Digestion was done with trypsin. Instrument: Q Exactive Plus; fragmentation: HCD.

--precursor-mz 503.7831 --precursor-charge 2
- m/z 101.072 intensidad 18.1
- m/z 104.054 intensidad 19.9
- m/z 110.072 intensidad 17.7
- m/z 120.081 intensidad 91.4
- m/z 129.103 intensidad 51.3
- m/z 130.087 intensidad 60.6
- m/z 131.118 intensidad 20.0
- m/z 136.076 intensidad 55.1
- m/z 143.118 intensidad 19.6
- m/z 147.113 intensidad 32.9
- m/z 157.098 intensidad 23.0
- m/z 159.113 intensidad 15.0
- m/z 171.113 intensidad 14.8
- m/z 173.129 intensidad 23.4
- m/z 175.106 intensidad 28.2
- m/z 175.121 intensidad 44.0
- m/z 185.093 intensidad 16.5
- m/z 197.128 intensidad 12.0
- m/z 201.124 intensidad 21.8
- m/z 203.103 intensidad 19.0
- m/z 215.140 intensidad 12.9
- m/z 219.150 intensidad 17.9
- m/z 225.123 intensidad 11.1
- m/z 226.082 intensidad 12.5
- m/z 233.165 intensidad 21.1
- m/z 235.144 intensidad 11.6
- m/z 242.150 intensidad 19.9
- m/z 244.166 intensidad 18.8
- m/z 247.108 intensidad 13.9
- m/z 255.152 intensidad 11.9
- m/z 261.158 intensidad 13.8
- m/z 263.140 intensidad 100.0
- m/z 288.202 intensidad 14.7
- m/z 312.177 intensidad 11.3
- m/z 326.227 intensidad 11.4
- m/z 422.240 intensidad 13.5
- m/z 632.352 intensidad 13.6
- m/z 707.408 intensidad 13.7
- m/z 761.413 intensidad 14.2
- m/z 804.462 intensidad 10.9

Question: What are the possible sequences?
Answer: TTPSVVGFAK, probability 99%

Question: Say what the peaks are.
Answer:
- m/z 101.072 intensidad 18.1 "?"
- m/z 104.054 intensidad 19.9 "?"
- m/z 110.072 intensidad 17.7 "?"
- m/z 120.081 intensidad 91.4 "F immonium"
- m/z 129.103 intensidad 51.3 "y(1)-H2O"
- m/z 130.087 intensidad 60.6 "y(1)-NH3"
- m/z 131.118 intensidad 20.0 "?"
- m/z 136.076 intensidad 55.1 "?"
- m/z 143.118 intensidad 19.6 "?"
- m/z 147.113 intensidad 32.9 "y(1)"
- m/z 157.098 intensidad 23.0 "?"
- m/z 159.113 intensidad 15.0 "?"
- m/z 171.113 intensidad 14.8 "?"
- m/z 173.129 intensidad 23.4 "?"
- m/z 175.106 intensidad 28.2 "a(2)"
- m/z 175.121 intensidad 44.0 "?"
- m/z 185.093 intensidad 16.5 "b(2)-H2O"
- m/z 197.128 intensidad 12.0 "?"
- m/z 201.124 intensidad 21.8 "y(2)-NH3"
- m/z 203.103 intensidad 19.0 "b(2)"
- m/z 215.140 intensidad 12.9 "?"
- m/z 219.150 intensidad 17.9 "?"
- m/z 225.123 intensidad 11.1 "?"
- m/z 226.082 intensidad 12.5 "?"
- m/z 233.165 intensidad 21.1 "?"
- m/z 235.144 intensidad 11.6 "?"
- m/z 242.150 intensidad 19.9 "?"
- m/z 244.166 intensidad 18.8 "?"
- m/z 247.108 intensidad 13.9 "?"
- m/z 255.152 intensidad 11.9 "?"
- m/z 261.158 intensidad 13.8 "y(5)^2"
- m/z 263.140 intensidad 100.0 "?"
- m/z 288.202 intensidad 14.7 "?"
- m/z 312.177 intensidad 11.3 "?"
- m/z 326.227 intensidad 11.4 "?"
- m/z 422.240 intensidad 13.5 "y(4)"
- m/z 632.352 intensidad 13.6 "?"
- m/z 707.408 intensidad 13.7 "y(7)"
- m/z 761.413 intensidad 14.2 "?"
- m/z 804.462 intensidad 10.9 "y(8)"

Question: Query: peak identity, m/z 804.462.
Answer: That peak, m/z 804.462, is y(8): the last 8 residues (PSVVGFAK), charge 1+.